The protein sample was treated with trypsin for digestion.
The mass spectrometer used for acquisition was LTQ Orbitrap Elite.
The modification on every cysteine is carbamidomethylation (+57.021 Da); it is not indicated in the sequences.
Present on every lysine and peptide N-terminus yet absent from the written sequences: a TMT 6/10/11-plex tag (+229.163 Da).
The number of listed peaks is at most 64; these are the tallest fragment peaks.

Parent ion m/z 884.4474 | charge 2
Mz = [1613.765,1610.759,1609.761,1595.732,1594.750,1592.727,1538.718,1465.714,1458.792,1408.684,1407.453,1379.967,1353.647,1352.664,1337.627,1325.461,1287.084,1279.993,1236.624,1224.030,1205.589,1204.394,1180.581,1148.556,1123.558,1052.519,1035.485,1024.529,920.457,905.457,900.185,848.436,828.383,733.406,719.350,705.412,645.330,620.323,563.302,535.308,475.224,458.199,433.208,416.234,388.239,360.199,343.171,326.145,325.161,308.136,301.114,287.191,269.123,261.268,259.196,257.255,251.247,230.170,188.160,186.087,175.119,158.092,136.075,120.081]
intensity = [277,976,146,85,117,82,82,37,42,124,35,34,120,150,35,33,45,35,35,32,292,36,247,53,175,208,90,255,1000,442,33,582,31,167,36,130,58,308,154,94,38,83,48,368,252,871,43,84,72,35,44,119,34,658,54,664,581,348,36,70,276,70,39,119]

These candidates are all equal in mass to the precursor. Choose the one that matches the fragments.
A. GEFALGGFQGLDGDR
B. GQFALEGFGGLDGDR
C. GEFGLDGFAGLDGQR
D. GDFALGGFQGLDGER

C, peptide GEFGLDGFAGLDGQR.

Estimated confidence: confident
Fragment assignments: 120.081 immonium F | 158.092 y1-NH3 | 175.119 y1 | 186.087 internal GQ | 230.170 tag ion | 259.196 a1 | 287.191 b1 | 301.114 internal DGQ | 343.171 y3-NH3 | 360.199 y3 | 388.239 a2 | 416.234 b2 | 433.208 internal FGLD | 458.199 y4-NH3 | 475.224 y4 | 535.308 a3 | 563.302 b3 | 620.323 b4 | 645.330 y6 | 705.412 a5 | 733.406 b5 | 848.436 b6 | 905.457 b7 | 920.457 y9 | 1024.529 a8 | 1035.485 y10 | 1052.519 b8 | 1123.558 b9 | 1148.556 y11 | 1180.581 b10 | 1205.589 y12 | 1352.664 y13 | 1408.684 b12 | 1465.714 b13